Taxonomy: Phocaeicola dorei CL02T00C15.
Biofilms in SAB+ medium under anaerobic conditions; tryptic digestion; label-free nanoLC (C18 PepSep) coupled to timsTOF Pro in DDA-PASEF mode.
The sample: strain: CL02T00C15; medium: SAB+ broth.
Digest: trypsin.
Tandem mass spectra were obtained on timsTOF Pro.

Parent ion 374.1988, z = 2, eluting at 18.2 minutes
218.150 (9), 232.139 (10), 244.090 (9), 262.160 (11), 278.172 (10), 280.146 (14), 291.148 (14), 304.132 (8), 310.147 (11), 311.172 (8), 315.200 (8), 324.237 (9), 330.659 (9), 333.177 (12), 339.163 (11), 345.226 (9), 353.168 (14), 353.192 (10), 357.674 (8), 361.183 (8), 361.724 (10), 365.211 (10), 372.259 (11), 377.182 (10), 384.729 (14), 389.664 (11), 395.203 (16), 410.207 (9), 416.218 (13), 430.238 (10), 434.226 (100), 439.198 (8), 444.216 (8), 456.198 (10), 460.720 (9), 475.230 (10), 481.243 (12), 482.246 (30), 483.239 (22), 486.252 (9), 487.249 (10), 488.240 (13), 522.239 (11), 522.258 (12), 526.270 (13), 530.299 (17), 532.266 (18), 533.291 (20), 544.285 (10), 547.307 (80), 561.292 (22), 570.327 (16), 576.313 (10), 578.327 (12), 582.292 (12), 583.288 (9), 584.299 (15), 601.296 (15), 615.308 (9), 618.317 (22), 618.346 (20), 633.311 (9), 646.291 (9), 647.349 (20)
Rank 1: EALTDAK
Estimated confidence: 95%
Formula: C31H54N8O13; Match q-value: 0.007; Order not fixed by the main ion series: A6-K7
Fragment matches: y4 434.226 | y5 547.307 | y6 618.346 | y4-H2O 416.218 | y3 333.177 | y2 218.150